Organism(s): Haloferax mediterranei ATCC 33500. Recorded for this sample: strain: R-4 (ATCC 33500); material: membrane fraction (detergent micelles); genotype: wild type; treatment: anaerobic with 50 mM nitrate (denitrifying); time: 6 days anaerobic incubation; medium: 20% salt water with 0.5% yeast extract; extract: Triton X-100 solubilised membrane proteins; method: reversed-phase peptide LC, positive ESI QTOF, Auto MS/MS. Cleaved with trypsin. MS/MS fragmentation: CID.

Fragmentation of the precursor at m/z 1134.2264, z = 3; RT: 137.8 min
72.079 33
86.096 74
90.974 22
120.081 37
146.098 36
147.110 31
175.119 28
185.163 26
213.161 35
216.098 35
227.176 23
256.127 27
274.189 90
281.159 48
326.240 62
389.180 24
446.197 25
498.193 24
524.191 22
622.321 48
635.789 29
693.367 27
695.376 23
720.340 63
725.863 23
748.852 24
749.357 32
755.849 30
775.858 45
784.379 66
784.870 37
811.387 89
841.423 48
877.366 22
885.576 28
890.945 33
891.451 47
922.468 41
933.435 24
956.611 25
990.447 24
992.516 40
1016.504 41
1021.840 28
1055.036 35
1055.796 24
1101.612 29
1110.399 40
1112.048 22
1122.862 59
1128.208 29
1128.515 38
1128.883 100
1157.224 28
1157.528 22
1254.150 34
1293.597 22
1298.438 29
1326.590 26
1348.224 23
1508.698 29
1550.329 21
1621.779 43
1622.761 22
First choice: TAFTSGDAGSIFNVAGALVLNTADDADLASNFVR (tentative)
Annotation: 72.08 = imm V, 86.10 = imm L/I, 120.08 = imm F, 175.12 = y1, 216.10 = int AGS, 274.19 = y2, 622.32 = y5, 693.37 = y6, 811.39 = y15(2+), 877.37 = b10-18, 990.45 = b11-18, 992.52 = y9, 1128.21 = precursor-18(3+), 1293.60 = y12, 1508.70 = y14, 1621.78 = y15